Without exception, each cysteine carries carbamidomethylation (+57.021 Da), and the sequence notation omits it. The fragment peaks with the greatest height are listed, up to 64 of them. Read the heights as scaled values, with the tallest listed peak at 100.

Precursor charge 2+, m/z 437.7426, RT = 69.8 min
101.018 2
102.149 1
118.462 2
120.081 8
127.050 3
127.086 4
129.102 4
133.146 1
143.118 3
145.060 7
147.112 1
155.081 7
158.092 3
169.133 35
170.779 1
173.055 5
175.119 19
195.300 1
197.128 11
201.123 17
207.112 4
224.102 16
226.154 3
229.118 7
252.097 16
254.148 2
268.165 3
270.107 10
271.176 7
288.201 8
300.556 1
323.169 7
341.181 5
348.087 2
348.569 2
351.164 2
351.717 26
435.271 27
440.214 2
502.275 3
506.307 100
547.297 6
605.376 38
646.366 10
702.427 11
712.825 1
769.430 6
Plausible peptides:
#1 DGPVAFLR [99%]
Mods: none
Calculated mass: 873.4709 Da
Error: -0.2 ppm
Matched intensity: 76%
Bond coverage: 6 of 7
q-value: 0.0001
Residues whose order the peaks leave open: D1-G2
Assigned peaks:
  120.081 imm(F)
  127.086 int. GP-CO
  145.060 a2
  155.081 int. GP
  158.092 y1-NH3
  169.133 int. PV-CO
  173.055 b2
  175.119 y1
  197.128 int. PV
  252.097 b3-H2O
  254.148 int. GPV
  268.165 int. PVA
  270.107 b3
  271.176 y2-NH3
  288.201 y2
  351.164 b4-H2O
  351.717 y6++
  435.271 y3
  440.214 b5
  506.307 y4
  605.376 y5
  702.427 y6

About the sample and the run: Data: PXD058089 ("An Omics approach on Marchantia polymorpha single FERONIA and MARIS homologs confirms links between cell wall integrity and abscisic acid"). Species of origin: Marchantia polymorpha. Experimental condition: run type: fraction series; material: thallus with rhizoids; pooled conditions: Tak-1, Tak-2, Mpfer-1, Mpmri-1; extract: strong cation exchange fractionation; fraction: SCX fraction 7. Protease for the digest: trypsin. The mass spectrometer used was Q Exactive Plus, with HCD as the fragmentation method.